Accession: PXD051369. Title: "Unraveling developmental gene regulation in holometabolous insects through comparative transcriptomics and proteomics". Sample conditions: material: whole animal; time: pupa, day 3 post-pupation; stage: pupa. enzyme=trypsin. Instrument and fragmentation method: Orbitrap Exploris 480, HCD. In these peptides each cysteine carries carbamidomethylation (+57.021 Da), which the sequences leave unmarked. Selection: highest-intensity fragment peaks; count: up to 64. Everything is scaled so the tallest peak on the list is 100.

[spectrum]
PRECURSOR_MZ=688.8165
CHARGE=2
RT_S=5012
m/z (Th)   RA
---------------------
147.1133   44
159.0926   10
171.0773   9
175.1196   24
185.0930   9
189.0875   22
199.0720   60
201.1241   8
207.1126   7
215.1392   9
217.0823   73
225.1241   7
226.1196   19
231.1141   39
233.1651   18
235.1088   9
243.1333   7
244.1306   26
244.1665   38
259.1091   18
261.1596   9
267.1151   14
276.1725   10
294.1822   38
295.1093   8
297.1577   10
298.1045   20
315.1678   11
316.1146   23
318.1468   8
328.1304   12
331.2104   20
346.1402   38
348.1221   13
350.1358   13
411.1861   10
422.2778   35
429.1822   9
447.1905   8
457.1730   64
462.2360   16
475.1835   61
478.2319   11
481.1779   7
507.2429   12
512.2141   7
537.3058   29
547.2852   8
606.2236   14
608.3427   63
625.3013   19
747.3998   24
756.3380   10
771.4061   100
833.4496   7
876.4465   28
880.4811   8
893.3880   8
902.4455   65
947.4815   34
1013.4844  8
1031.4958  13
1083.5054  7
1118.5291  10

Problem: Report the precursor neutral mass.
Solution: (m/z − 1.00728) × 2 = 1375.618 Da.

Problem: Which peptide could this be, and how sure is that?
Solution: [-17.0265]-QFSEMYADKFK (prob. 99%)

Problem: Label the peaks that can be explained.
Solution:
147.1133 y1
189.0875 internal SE-CO
199.0720 internal SE-H2O
207.1126 internal FS-CO
217.0823 internal SE
231.1141 a2
235.1088 internal FS
244.1306 internal DK
259.1091 b2
267.1151 internal MY-CO
276.1725 y2-H2O
294.1822 y2
295.1093 internal MY
315.1678 internal ADK
318.1468 a3
328.1304 b3-H2O
346.1402 b3
348.1221 internal SEM
350.1358 internal YAD
422.2778 y3
447.1905 a4
457.1730 b4-H2O
462.2360 internal ADKF
475.1835 b4
478.2319 internal YADK
481.1779 internal MYAD
507.2429 y8-H2O++
537.3058 y4
606.2236 b5
608.3427 y5
771.4061 y6
902.4455 y7
1013.4844 y8-H2O
1031.4958 y8
1118.5291 y9